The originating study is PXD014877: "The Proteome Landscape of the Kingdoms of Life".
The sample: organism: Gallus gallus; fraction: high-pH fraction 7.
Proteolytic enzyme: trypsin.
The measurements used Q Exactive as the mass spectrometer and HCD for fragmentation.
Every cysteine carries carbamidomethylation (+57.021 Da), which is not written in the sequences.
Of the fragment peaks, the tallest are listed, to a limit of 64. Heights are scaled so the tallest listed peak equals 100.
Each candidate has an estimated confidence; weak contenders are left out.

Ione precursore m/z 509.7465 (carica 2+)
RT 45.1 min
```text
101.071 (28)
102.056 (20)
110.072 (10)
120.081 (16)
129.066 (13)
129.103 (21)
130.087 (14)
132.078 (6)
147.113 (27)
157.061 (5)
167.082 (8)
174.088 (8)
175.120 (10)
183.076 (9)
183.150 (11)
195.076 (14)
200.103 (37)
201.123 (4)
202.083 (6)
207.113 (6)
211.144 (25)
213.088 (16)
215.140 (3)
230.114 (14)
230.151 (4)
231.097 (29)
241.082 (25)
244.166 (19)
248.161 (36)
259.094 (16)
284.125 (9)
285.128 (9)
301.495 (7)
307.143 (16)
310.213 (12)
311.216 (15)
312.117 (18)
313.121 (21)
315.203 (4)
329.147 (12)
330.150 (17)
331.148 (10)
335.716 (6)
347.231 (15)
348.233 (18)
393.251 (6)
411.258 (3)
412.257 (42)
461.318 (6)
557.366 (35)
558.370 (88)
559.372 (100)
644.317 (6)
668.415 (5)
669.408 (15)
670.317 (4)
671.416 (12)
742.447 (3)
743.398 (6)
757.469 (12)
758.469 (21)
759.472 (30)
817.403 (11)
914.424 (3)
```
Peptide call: NSFEEPPAK
Confidence: 90%
Mods: none
Theoretical neutral mass: 1017.4767 Da
Precursor mass error: +1.7 ppm
Matched intensity: 16%
Bond coverage: 4 of 8
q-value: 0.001
Measured neutral mass: 1017.478 Da
Order not shown by the fragments: N1-S2, F3-E5, P7-A8
Fragment assignments:
```text
101.071 (28) [?]
102.056 (20) [imm(E)]
110.072 (10) [?]
120.081 (16) [imm(F)]
129.066 (13) [?]
129.103 (21) [y_1-H2O]
130.087 (14) [y_1-NH3]
132.078 (6) [?]
147.113 (27) [y_1]
157.061 (5) [?]
167.082 (8) [?]
174.088 (8) [a_2]
175.120 (10) [?]
183.076 (9) [?]
183.150 (11) [?]
195.076 (14) [?]
200.103 (37) [?]
201.123 (4) [y_2-NH3]
202.083 (6) [b_2]
207.113 (6) [?]
211.144 (25) [?]
213.088 (16) [?]
215.140 (3) [?]
230.114 (14) [?]
230.151 (4) [?]
231.097 (29) [?]
241.082 (25) [?]
244.166 (19) [?]
248.161 (36) [?]
259.094 (16) [?]
284.125 (9) [?]
285.128 (9) [?]
301.495 (7) [?]
307.143 (16) [?]
310.213 (12) [?]
311.216 (15) [?]
312.117 (18) [?]
313.121 (21) [?]
315.203 (4) [y_3]
329.147 (12) [?]
330.150 (17) [?]
331.148 (10) [?]
335.716 (6) [?]
347.231 (15) [?]
348.233 (18) [?]
393.251 (6) [?]
411.258 (3) [?]
412.257 (42) [y_4]
461.318 (6) [?]
557.366 (35) [?]
558.370 (88) [?]
559.372 (100) [?]
644.317 (6) [?]
668.415 (5) [?]
669.408 (15) [?]
670.317 (4) [?]
671.416 (12) [?]
742.447 (3) [?]
743.398 (6) [?]
757.469 (12) [?]
758.469 (21) [?]
759.472 (30) [?]
817.403 (11) [y_7]
914.424 (3) [?]
```